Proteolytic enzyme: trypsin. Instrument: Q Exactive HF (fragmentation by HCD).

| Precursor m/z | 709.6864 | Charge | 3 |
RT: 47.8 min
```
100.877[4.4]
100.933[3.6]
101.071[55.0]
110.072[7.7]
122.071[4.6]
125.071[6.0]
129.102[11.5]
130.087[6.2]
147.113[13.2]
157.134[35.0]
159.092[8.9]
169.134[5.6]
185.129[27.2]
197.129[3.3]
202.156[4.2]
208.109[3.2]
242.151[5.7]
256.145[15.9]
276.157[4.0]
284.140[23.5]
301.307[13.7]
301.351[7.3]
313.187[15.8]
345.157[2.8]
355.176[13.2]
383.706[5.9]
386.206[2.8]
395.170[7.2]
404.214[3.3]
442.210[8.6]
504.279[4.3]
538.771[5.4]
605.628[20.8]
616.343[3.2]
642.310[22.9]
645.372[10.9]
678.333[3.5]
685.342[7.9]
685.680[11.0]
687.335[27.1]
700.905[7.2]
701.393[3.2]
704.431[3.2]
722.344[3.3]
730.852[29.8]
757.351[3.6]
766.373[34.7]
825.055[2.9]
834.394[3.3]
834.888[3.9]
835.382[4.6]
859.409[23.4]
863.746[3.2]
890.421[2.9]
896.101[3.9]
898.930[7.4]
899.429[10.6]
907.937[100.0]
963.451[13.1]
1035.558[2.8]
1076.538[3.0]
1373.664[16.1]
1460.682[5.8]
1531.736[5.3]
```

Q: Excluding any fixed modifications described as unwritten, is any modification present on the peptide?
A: Nope.

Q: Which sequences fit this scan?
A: ALQPWASPAESRTQAEQEK
Estimated probability: 0.99
Alternative assignments: none found

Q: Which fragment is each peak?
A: 147.113 [y1+], 276.157 [y2+], 404.214 [y3+], 1076.538 [y9+], 538.771 [y9++], 1373.664 [y12+], 687.335 [y12++], 730.852 [y13++], 1531.736 [y14+], 766.373 [y14++], 859.409 [y15++], 907.937 [y16++], 605.628 [y16+++], 185.129 [b2+], 313.187 [b3+], 129.102 [y1-H2O+], 130.087 [y1-NH3+], 386.206 [y3-H2O+], 678.333 [y12-H2O++], 722.344 [y13-NH3++], 898.930 [y16-H2O++], 899.429 [y16-NH3++], 963.451 [y17-NH3++], 157.134 [a2+], 242.151 [internal LQ], 256.145 [internal PW-CO], 284.140 [internal PW], 345.157 [internal WAS], 355.176 [internal PWA], 442.210 [internal PWAS], 101.071 [Imm-Q], 159.092 [Imm-W]